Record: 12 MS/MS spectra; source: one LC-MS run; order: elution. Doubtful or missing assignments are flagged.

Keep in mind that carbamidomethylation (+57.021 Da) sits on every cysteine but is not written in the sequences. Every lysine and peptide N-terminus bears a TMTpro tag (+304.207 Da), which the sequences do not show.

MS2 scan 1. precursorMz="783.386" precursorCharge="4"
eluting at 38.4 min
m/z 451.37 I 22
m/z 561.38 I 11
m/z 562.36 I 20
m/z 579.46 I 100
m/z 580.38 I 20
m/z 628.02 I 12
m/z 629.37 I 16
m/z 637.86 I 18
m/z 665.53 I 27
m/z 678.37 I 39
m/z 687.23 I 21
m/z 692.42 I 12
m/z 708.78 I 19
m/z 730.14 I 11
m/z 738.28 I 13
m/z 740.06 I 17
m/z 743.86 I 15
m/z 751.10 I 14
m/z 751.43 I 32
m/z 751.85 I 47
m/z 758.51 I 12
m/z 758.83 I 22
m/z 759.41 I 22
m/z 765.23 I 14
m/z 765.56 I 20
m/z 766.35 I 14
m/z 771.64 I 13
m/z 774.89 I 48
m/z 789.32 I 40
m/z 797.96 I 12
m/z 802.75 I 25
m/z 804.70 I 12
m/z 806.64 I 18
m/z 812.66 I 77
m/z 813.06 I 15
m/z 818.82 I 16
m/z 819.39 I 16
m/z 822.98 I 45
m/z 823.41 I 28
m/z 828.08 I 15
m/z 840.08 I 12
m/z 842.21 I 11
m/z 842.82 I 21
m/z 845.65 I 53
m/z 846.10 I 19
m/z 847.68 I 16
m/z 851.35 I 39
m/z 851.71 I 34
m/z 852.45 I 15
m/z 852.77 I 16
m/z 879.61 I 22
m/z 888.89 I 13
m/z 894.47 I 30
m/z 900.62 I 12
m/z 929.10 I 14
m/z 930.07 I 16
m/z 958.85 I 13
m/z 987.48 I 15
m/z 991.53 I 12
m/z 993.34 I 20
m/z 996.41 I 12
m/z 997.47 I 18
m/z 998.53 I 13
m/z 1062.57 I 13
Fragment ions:
451.37: y1
579.46: y2
678.37: y3
765.56: y4
879.61: y5
758.83: b11^2
822.98: b12^2
929.10: b14^2
997.47: b15^2
751.43: b17^3
851.71: b20^3
894.47: b21^3
580.38: y2 isotope
Suggested sequence: GSYQSSSTEERQPN(deam)HEENSVQK
Assignment confidence: 70%
Other possibilities: GSYQSSSTEERQ(deam)PNHEENSVQK (prob. 10%); GSYQ(deam)SSSTEERQPNHEENSVQK (prob. 5%)
Same sequence; the site is what is uncertain.

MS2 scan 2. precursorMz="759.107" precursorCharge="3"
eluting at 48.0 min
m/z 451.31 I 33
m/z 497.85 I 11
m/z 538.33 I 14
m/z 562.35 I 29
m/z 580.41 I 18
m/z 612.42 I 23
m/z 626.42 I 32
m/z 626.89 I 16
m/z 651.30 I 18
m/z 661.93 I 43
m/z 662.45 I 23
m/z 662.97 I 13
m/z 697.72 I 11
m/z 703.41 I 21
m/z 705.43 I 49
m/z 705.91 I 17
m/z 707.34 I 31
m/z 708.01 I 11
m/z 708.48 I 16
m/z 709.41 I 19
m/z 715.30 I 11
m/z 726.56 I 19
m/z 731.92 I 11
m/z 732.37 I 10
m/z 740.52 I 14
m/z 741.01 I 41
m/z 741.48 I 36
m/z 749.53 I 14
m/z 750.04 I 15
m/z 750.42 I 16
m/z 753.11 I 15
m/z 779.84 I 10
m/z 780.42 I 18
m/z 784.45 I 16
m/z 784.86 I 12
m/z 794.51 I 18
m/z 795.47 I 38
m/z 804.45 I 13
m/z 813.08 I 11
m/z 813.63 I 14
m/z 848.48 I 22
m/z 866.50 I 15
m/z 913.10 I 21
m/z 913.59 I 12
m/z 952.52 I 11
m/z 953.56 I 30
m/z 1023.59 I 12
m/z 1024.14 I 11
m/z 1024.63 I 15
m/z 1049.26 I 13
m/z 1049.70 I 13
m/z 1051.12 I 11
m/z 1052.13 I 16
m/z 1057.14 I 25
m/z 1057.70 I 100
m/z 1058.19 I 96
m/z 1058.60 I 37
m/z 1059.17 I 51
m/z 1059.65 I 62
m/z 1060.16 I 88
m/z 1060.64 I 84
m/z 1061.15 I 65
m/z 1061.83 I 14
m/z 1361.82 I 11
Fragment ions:
451.31: y1
580.41: y2
651.30: y3
795.47: y5
866.50: y6
953.56: y7
1024.63: y8
497.85: b4^2
626.42: b6^2
661.93: b7^2
705.43: b8^2
741.01: b9^2
784.45: b10^2
813.08: b11^2
913.10: b13^2
753.11: precursor-H2O^3
Suggested sequence: GLSKEQASASGAQ(deam)K
Assignment confidence: 99%
Other possibilities: none close
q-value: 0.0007
Residues whose order the peaks leave open: G1-K4, E5-Q6

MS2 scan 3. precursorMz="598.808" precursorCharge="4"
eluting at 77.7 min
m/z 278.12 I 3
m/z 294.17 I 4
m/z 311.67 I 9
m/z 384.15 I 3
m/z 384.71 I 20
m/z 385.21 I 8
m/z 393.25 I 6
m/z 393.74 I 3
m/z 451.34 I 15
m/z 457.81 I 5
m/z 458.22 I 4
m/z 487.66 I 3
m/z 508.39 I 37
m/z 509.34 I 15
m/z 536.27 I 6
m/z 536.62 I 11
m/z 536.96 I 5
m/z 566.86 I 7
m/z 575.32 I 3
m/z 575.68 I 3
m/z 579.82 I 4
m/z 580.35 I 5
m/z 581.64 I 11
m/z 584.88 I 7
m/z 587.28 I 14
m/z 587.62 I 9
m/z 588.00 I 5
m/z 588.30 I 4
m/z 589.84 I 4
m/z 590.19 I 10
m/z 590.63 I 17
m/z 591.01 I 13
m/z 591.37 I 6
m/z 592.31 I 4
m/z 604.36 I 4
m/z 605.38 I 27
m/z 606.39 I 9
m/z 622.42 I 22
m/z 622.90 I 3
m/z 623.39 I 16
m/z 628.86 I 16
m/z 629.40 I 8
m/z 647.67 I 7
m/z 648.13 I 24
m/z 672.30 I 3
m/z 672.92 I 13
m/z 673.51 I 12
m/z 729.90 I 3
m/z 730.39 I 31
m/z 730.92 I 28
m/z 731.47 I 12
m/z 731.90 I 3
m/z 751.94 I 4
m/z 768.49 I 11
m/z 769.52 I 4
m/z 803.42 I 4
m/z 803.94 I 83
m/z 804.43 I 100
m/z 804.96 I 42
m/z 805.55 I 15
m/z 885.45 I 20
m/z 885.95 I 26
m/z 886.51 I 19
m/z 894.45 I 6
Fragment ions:
451.34: y1
508.39: y2
622.42: y3
587.62: y12^3
579.82: b8^2
672.92: b9^2
730.39: b10^2
803.94: b11^2
885.45: b12^2
605.38: y3-NH3
768.49: y4-NH3
509.34: y2 isotope
606.39: y3-NH3 isotope
769.52: y4-NH3 isotope
Suggested sequence: EVVCHASAWDFYNGK as its M+1 isotope
Assignment confidence: 98%
Other possibilities: none close
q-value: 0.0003
Residues whose order the peaks leave open: E1-V3, C4-A8

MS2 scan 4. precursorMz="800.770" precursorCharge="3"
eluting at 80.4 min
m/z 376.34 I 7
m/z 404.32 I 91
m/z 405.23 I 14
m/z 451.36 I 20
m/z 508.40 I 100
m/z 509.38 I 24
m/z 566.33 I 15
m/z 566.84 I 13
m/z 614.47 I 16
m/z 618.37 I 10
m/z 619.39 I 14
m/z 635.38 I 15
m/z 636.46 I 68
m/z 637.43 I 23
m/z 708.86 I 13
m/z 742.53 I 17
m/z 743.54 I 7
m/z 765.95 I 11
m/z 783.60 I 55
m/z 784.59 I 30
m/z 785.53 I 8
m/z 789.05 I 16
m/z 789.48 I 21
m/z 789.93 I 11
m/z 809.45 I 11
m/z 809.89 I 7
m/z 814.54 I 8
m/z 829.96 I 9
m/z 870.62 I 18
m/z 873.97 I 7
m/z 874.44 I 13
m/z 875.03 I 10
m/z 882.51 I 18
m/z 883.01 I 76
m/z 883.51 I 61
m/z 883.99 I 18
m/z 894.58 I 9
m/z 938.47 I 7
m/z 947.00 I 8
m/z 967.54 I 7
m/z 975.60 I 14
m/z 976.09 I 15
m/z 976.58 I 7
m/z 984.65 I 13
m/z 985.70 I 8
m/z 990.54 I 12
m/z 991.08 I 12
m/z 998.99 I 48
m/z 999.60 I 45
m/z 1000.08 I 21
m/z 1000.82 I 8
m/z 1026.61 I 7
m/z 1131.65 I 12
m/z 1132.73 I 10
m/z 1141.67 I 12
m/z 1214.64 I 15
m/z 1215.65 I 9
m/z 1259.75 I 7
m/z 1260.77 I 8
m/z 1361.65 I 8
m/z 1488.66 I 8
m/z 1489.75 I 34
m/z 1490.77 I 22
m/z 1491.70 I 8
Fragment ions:
451.36: y1
508.40: y2
636.46: y3
783.60: y4
1026.61: y6
1141.67: y7
635.38: y8^2
708.86: y9^2
765.95: y10^2
829.96: y11^2
998.99: y14^2
404.32: b1
614.47: b3
742.53: b4
870.62: b5
984.65: b6
1131.65: b7
566.33: b7^2
1259.75: b8
1489.75: b10
809.45: b11^2
883.01: b12^2
947.00: b13^2
975.60: b14^2
618.37: y3-H2O
619.39: y3-NH3
967.54: b6-NH3
873.97: b12-H2O^2
376.34: a1
405.23: b1 isotope
509.38: y2 isotope
637.43: y3 isotope
743.54: b4 isotope
784.59: y4 isotope
985.70: b6 isotope
1132.73: b7 isotope
1490.77: b10 isotope
Suggested sequence: VPLQQNFQDN(deam)QFQGK
Assignment confidence: 80%
Other possibilities: VPLQQNFQDNQ(deam)FQGK (prob. 20%)
Same sequence; the site is what is uncertain.

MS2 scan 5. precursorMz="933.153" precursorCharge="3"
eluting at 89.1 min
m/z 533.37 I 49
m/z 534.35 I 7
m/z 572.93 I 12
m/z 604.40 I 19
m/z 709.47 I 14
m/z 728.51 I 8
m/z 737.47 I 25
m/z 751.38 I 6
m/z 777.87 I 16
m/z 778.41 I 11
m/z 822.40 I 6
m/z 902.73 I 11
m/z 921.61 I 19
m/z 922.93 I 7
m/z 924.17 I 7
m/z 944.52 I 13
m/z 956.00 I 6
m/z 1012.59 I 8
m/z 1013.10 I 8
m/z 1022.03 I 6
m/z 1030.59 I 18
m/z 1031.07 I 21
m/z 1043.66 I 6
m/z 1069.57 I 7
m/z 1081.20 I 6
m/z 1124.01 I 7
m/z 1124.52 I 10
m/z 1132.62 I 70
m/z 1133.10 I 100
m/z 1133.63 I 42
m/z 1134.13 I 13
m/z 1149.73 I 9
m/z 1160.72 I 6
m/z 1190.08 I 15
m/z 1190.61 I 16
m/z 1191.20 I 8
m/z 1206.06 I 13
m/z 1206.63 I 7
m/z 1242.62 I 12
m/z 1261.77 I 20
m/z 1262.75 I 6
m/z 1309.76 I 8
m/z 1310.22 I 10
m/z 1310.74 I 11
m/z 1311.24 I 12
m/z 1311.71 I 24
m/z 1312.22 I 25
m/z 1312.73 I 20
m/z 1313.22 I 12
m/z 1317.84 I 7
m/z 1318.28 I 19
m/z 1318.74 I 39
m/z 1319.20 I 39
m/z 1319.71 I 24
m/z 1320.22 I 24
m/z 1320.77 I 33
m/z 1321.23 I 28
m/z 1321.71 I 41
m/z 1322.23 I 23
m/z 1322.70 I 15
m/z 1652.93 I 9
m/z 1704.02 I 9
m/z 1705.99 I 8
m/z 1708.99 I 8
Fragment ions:
1242.62: y10
1652.93: y14
1030.59: y18^2
1132.62: y20^2
1190.08: y21^2
533.37: b2
737.47: b4
572.93: b8^2
777.87: b12^2
1012.59: b16^2
1069.57: b17^2
1206.06: b19^2
1310.74: b10-H2O
709.47: a4
1311.71: b21^2 or b10-NH3
534.35: b2 isotope
Suggested sequence: LDGFPPGRPSPENLNQICLPDR as its M+1 isotope
Assignment confidence: 80%
Other possibilities: LDGFPPGRPSPENLNQ(deam)ICLPDR (prob. 5%)
A deamidated peptide is hard to tell from a heavier isotope of the unmodified one.

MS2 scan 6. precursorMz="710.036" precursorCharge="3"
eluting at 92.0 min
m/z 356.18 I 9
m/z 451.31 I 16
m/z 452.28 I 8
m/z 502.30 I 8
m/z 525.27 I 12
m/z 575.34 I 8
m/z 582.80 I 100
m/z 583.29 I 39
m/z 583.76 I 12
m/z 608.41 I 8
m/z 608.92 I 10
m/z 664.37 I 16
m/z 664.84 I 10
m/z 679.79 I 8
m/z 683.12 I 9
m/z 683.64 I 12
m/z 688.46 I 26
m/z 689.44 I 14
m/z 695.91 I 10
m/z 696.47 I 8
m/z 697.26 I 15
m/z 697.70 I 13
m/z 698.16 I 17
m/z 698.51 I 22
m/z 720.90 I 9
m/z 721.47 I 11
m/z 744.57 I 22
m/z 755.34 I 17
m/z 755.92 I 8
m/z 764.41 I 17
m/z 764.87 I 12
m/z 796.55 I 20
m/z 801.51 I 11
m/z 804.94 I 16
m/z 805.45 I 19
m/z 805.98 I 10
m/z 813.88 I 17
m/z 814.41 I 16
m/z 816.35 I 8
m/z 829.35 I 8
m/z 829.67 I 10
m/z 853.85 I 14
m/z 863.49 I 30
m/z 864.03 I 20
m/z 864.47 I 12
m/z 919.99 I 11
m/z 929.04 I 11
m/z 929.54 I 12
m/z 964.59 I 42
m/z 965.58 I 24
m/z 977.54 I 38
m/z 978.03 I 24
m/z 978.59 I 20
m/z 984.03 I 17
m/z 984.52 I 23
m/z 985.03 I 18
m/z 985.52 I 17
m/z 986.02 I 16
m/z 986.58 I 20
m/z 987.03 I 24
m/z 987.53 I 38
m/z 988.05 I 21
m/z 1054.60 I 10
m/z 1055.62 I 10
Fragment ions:
502.30: y4
688.46: y6
801.51: y7
964.59: y8
525.27: b6^2
582.80: b7^2
664.37: b8^2
764.41: b10^2
813.88: b11^2
863.49: b12^2
919.99: b13^2
977.54: b14^2
575.34: b2-NH3
965.58: y8 isotope
Suggested sequence: RMPCAEDYLSVVLN(deam)R
Assignment confidence: 95%
Other possibilities: none close
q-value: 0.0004
Residues whose order the peaks leave open: R1-E6

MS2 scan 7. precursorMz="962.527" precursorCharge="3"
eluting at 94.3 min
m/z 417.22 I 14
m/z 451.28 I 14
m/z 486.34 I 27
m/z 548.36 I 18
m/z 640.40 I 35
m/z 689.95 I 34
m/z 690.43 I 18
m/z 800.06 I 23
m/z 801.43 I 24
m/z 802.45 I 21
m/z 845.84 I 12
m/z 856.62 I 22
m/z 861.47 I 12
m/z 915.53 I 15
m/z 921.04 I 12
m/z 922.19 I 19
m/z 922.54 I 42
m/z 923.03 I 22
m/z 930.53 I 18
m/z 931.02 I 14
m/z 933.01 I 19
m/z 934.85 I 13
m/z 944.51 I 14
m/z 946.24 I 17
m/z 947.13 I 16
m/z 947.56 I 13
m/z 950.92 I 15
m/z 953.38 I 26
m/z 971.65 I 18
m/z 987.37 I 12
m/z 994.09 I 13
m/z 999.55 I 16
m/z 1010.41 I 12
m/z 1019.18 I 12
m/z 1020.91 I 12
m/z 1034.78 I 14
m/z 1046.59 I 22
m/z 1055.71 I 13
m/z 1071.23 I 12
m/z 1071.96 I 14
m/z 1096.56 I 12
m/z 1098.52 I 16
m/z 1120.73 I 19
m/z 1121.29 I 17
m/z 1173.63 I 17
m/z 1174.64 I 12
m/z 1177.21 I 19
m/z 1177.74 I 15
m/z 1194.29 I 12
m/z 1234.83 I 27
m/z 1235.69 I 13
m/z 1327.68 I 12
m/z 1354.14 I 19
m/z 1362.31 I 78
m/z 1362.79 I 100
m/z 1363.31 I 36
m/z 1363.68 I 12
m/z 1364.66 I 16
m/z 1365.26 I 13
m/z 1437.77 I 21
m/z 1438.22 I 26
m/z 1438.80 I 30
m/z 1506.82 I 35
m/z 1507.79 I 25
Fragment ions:
417.22: y3
801.43: y7
930.53: y8
1173.63: y10
1506.82: y13
640.40: b6^2
689.95: b7^2
800.06: b9^2
856.62: b10^2
1071.23: b14^2
1120.73: b15^2
1234.83: b17^2
1174.64: y10 isotope
1507.79: y13 isotope
Suggested sequence: EVSNKIVGYLNEEGVLDQNR as its M+1 isotope
Assignment confidence: 55%
Other possibilities: EVSNKIVGYLN(deam)EEGVLDQNR (prob. 25%)
A deamidated peptide is hard to tell from a heavier isotope of the unmodified one.

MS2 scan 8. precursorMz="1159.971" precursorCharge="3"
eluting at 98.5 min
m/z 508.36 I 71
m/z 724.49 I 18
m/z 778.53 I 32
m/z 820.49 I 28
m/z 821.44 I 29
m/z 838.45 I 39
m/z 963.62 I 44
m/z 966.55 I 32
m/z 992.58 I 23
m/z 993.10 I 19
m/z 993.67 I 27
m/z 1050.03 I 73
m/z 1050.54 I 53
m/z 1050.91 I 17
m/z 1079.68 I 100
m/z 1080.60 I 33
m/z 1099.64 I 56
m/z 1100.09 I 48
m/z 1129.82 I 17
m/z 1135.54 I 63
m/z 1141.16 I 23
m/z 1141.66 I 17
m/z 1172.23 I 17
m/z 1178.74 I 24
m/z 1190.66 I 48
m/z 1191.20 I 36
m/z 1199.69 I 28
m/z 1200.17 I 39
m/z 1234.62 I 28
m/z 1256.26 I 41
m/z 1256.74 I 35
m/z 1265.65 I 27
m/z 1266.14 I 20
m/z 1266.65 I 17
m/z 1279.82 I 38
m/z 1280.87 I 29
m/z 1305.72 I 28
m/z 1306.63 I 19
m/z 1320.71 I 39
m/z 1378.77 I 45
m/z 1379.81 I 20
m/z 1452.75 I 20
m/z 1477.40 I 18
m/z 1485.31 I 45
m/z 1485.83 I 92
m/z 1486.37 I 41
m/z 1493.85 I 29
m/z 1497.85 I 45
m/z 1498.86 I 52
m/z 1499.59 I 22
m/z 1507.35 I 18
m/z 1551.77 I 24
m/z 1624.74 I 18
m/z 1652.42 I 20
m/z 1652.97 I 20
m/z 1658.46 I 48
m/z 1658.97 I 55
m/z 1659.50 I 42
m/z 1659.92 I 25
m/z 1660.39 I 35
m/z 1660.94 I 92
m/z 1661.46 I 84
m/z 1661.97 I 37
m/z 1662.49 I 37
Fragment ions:
508.36: y2
724.49: y4
838.45: y5
966.55: y6
1079.68: y7
1178.74: y8
1279.82: y9
1378.77: y10
1493.85: y11
963.62: y12^2
778.53: b4
1135.54: b8
1234.62: b9
1305.72: b10
1452.75: b11
1551.77: b12
1050.03: b14^2
1099.64: b15^2
1199.69: b17^2
1256.26: b18^2
1320.71: b19^2
1485.31: b22^2
820.49: y5-H2O
821.44: y5-NH3
1141.16: b16-H2O^2
992.58: b13^2 or a7
1080.60: y7 isotope
1280.87: y9 isotope
1306.63: b10 isotope
1379.81: y10 isotope
Suggested sequence: CLAENAGDVAFVKDVTVLQNTDGK as its M+1 isotope
Assignment confidence: 98%
Other possibilities: none close
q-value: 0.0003
Residues whose order the peaks leave open: C1-E4, N5-D8, T21-D22, G23-K24

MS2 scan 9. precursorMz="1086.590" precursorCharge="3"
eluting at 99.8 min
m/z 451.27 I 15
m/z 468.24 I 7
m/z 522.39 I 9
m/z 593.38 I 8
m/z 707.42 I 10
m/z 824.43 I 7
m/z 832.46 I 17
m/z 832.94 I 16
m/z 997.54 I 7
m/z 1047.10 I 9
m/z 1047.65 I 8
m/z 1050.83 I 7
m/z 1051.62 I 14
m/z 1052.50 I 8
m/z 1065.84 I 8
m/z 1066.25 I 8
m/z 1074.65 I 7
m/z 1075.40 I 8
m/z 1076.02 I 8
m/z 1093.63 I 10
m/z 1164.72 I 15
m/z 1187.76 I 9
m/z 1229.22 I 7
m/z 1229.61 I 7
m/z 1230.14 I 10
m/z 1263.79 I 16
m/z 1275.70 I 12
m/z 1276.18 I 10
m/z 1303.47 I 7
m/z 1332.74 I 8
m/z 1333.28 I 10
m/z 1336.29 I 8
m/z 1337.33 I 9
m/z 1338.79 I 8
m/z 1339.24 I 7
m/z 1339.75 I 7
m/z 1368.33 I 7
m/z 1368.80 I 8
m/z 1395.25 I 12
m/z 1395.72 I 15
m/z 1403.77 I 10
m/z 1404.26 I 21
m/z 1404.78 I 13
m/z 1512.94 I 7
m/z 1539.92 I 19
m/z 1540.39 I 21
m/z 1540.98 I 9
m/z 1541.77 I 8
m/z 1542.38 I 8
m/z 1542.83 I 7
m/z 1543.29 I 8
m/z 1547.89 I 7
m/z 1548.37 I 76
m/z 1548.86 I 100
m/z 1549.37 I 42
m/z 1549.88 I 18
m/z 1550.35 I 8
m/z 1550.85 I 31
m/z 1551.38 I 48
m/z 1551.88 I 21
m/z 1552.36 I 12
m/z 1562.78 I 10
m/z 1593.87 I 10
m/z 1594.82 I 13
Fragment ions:
451.27: y1
522.39: y2
593.38: y3
707.42: y4
1093.63: y7
832.46: y12^2
997.54: y15^2
1047.10: y16^2
1338.79: y21^2
468.24: b1
824.43: b4
1051.62: b6
1164.72: b7
1263.79: b8
1593.87: b11
1275.70: b19^2
1332.74: b20^2
1368.33: b21^2
1404.78: y10-NH3
1403.77: b22^2 or y10-H2O
1052.50: b6 isotope
Suggested sequence: YINENLIVNTDELGRDCLINAAK as its M+1 isotope
Assignment confidence: 90%
Other possibilities: none close
Residues whose order the peaks leave open: N3-E4, N5-L6, N9-D11, E12-D16, C17-I19

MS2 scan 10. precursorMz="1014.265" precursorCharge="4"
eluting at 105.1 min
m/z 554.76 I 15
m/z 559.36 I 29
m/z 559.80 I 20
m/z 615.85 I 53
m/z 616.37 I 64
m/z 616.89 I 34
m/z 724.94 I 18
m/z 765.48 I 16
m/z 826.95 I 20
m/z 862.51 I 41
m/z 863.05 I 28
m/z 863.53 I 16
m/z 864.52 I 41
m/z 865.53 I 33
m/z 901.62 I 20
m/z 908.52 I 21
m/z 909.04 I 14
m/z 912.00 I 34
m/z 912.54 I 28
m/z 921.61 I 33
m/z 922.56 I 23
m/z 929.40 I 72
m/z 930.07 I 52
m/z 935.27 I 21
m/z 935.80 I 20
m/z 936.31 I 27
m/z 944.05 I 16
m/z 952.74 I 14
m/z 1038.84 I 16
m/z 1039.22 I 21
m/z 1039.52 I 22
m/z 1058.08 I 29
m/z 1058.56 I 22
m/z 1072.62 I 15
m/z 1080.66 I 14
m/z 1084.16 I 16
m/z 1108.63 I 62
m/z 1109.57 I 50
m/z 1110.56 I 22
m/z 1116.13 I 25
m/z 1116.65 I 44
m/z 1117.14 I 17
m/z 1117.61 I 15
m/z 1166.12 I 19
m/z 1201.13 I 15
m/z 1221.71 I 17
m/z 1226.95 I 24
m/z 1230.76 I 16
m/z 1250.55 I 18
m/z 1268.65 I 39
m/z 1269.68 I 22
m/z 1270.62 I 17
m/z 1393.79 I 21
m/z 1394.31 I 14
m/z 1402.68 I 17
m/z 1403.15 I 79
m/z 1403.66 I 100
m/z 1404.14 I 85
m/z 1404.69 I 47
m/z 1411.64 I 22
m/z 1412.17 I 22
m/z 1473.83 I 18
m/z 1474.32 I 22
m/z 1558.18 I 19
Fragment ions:
909.04: y12^2
1116.65: y16^2
1166.12: y17^2
908.52: b7
1108.63: b9
1221.71: b10
912.00: b16^2
1084.16: b19^2
Suggested sequence: VVYGGGAAEISCALAVSQEADKCPTLEQ(deam)YAMR
Assignment confidence: 70%
Other possibilities: none close

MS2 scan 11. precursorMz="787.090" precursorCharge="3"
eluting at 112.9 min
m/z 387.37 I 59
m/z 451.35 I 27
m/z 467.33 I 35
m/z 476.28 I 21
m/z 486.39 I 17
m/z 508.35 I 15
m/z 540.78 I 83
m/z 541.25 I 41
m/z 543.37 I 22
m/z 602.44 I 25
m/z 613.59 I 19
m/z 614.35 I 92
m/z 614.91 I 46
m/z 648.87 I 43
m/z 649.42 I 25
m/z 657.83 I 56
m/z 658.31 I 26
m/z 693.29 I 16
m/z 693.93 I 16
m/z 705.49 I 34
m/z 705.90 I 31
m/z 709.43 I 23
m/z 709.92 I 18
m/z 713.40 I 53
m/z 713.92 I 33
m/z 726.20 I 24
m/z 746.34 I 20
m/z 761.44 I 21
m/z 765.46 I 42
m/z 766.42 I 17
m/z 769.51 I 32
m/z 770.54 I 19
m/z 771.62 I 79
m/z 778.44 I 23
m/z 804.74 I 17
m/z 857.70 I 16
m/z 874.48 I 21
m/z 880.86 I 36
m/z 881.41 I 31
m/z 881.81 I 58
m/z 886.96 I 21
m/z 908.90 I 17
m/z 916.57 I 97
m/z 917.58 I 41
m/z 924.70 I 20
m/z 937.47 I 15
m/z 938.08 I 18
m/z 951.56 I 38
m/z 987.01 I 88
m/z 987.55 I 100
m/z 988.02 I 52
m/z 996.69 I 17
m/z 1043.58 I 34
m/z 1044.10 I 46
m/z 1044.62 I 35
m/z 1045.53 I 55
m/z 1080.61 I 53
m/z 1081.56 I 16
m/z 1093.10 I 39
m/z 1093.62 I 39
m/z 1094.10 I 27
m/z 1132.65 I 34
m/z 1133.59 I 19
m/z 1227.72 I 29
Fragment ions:
387.37: y3
486.39: y4
543.37: y5
916.57: y8
1045.53: y9
1132.65: y10
602.44: b3
765.46: b4
951.56: b6
1080.61: b7
1227.72: b8
657.83: b9^2
908.90: b13^2
937.47: b14^2
987.01: b15^2
1043.58: b16^2
1093.10: b17^2
769.51: y7-H2O
648.87: b9-H2O^2
713.40: b10-H2O^2
766.42: b4 isotope
770.54: y7-H2O isotope
917.58: y8 isotope
1081.56: b7 isotope
1133.59: y10 isotope
Suggested sequence: SPLYSVEFSEEPFGVIVR
Assignment confidence: 99%
Other possibilities: none close
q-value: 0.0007
Specificity: one end was not made by the enzyme
Residues whose order the peaks leave open: S1-L3, S5-V6, E11-F13

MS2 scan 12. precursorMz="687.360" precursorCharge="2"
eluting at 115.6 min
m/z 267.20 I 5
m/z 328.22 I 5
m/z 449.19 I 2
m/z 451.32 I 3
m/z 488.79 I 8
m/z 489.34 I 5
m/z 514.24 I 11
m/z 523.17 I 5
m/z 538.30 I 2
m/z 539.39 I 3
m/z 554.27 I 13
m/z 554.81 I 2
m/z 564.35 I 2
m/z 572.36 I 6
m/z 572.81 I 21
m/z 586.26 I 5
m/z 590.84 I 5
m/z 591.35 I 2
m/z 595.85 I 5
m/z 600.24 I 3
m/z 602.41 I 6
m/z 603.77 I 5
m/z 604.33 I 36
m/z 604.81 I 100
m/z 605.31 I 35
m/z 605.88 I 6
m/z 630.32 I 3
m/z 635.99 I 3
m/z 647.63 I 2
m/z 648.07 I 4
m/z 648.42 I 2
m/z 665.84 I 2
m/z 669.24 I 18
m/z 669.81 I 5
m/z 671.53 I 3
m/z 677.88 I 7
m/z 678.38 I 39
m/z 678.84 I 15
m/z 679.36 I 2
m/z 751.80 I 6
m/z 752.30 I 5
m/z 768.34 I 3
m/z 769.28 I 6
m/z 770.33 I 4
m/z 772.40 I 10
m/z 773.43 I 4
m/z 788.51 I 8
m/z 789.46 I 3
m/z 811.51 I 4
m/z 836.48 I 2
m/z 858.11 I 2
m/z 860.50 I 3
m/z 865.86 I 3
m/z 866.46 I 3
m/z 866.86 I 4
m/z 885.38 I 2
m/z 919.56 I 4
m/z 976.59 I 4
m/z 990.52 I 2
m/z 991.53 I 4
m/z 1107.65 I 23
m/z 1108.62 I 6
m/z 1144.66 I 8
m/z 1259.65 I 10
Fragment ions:
267.20: y2
586.26: y5
772.40: y7
885.38: y8
489.34: b2
602.41: b3
788.51: b5
919.56: b6
976.59: b7
1107.65: b8
678.38: precursor-H2O^2
773.43: y7 isotope
789.46: b5 isotope
1108.62: b8 isotope
Suggested sequence: ALIGEMGMTF
Assignment confidence: 99%
Other possibilities: none close
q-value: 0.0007
Specificity: one end was not made by the enzyme
Residues whose order the peaks leave open: A1-L2, G4-E5, T9-F10

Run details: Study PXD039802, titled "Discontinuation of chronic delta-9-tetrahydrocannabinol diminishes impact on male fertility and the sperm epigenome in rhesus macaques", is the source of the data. In terms of species, the sample is from Macaca mulatta. Sample conditions: run type: fraction series; material: seminal fluid; mixed conditions: pre-THC, moderate THC, heavy THC and post-discontinuation samples plus pooled reference. Digestion enzyme: trypsin. Acquired on Orbitrap Fusion. Expect fragment mass errors of up to 0.5 m/z.